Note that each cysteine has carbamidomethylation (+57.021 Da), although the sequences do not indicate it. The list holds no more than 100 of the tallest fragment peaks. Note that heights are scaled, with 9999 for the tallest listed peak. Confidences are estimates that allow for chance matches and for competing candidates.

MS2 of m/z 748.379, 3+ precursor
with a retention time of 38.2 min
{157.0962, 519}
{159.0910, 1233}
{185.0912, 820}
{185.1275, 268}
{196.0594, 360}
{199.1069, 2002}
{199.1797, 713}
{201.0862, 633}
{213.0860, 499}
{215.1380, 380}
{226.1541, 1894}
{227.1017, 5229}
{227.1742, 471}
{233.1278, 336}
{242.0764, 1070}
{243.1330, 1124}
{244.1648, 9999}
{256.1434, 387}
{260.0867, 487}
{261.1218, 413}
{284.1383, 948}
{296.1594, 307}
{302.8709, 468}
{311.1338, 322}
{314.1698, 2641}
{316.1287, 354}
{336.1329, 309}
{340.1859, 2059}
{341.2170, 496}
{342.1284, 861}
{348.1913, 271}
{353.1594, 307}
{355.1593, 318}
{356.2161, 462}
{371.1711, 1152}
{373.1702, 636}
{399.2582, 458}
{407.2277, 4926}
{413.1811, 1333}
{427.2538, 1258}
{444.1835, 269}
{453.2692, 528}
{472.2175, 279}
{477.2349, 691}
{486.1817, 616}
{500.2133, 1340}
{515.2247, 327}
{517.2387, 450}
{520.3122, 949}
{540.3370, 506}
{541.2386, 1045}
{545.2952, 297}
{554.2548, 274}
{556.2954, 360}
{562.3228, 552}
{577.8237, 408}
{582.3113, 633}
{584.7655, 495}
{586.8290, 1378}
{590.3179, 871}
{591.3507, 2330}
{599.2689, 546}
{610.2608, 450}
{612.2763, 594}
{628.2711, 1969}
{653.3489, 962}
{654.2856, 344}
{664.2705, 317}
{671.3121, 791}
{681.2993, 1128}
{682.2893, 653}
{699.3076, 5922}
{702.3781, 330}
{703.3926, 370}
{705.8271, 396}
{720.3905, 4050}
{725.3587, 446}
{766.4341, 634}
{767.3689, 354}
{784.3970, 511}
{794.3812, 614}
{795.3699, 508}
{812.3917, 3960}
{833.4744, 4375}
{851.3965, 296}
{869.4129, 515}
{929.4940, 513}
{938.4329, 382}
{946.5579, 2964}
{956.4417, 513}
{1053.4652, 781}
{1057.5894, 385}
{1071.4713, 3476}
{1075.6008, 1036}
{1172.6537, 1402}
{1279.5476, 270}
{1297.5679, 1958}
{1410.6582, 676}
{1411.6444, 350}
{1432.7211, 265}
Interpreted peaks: 244.1648 y(2), 407.2277 y(3), 520.3122 y(4), 591.3507 y(5), 720.3905 y(6), 833.4744 y(7), 946.5579 y(8), 1075.6008 y(9), 1172.6537 y(10), 586.8290 y(10)²⁺, 185.0912 b(2), 371.1711 b(3), 500.2133 b(4), 628.2711 b(5), 699.3076 b(6), 812.3917 b(7), 869.4129 b(8), 956.4417 b(9), 1071.4713 b(10), 1297.5679 b(12), 1410.6582 b(13), 226.1541 y(2)-H2O, 702.3781 y(6)-H2O, 1057.5894 y(9)-H2O, 577.8237 y(10)-H2O²⁺, 353.1594 b(3)-H2O, 610.2608 b(5)-H2O, 681.2993 b(6)-H2O, 794.3812 b(7)-H2O, 795.3699 b(7)-NH3, 851.3965 b(8)-H2O, 938.4329 b(9)-H2O, 1053.4652 b(10)-H2O, 1279.5476 b(12)-H2O, 157.0962 a(2), 472.2175 a(4), 671.3121 a(6), 784.3970 a(7), 185.1275 int(AI), 199.1069 int(PE-CO), 199.1797 int(LL-CO), 201.0862 int(EA), 213.0860 int(DP), 215.1380 int(EL-CO), 227.1017 int(PE), 227.1742 int(LL), 233.1278 int(YP-CO), 242.0764 int(GSD-H2O), 243.1330 int(EL), 256.1434 int(PW-CO), 260.0867 int(GSD), 261.1218 int(YP), 284.1383 int(PW), 296.1594 int(LEA-H2O), 314.1698 int(LEA), 316.1287 int(WE), 340.1859 int(PEL), 342.1284 int(DPE), 348.1913 int(ALY), 356.2161 int(ELL), 373.1702 int(IGSD), 413.1811 int(PWE), 427.2538 int(LLEA), 444.1835 int(WEQ), 453.2692 int(PELL), 477.2349 int(EALY), 515.2247 int(WEQA), 541.2386 int(PWEQ), 582.3113 int(PELLE), 612.2763 int(PWEQA), 653.3489 int(PELLEA), 725.3587 int(PWEQAI), 159.0910 Imm-W
First choice: SPWEQAIGSDPELLEALYPK
Match confidence: confident
Modifications: none
Matched intensity: 89%
Cleavages seen: 17 of 19
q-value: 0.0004
From protein: Myozenin-2 (Myoz2, Q9JJW5)
Protein's organism: Mus musculus

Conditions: In terms of species, the sample is from Mus musculus. Sample details: genotype: wild type; treatment: anti-MCCA antibody pull-down. Protease used: trypsin. Recorded with HCD fragmentation (instrument: Q Exactive).